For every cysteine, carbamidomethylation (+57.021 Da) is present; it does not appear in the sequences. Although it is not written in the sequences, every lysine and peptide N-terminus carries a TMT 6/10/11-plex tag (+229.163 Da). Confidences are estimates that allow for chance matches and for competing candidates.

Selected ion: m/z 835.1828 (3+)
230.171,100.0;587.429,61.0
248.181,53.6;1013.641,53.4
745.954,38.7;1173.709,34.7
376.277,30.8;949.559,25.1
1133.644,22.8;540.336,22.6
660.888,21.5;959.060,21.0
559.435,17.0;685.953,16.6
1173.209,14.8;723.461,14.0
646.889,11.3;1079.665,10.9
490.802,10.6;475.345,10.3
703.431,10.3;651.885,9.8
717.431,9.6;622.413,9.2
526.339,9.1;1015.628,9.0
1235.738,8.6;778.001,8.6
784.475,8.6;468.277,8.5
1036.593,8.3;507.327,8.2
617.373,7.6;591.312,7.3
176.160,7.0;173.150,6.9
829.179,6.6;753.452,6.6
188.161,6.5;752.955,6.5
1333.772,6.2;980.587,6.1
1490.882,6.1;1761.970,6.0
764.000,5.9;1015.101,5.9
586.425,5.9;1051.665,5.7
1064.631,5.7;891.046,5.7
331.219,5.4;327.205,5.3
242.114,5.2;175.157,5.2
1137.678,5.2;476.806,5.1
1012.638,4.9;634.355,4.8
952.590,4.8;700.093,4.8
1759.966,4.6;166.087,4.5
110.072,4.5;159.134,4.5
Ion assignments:
| m/z | ion |
|---|---|
| 230.17 | whole tag |
| 587.43 | b1 |
| 1013.64 | b5 |
| 745.95 | y9^2 |
| 376.28 | y1 |
| 949.56 | y6 |
| 1133.64 | y8 |
| 959.06 | y13^2 |
| 559.44 | a1 |
| 685.95 | b6^2 |
| 723.46 | y4 |
| 475.35 | y2 |
| 622.41 | y3 |
| 778.00 | b8^2 |
| 784.48 | internal PTLDK |
| 1036.59 | y7 |
| 507.33 | b5^2 |
| 829.18 | p-18^3 |
| 1015.10 | b12^2 |
| 1064.63 | b13^2 |
| 891.05 | b10^2 |
Ranked matches:
  KPTLDKPSPETFVK - 99%
Calculated mass: 2502.5233 Da; Precursor mass error: +1.3 ppm; Cleavages seen: 9 of 13; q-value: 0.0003; Protein match: Very-long-chain 3-oxoacyl-CoA reductase (HSD17B12, Q53GQ0); Residues: 244-257; Species: Homo sapiens; Precursor neutral mass: 2502.527 Da

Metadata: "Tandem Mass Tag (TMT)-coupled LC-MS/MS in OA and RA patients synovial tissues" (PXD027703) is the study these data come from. The sample under study is from Homo sapiens. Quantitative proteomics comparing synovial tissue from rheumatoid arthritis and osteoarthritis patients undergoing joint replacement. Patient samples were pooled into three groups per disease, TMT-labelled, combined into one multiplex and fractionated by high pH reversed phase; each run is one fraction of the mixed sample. Experimental condition: run type: fraction series; material: synovial tissue; mixed groups: rheumatoid arthritis pools and osteoarthritis pools; extract: high pH reversed-phase peptide fraction. Protease: trypsin. Instrument: Q Exactive; fragmentation: HCD.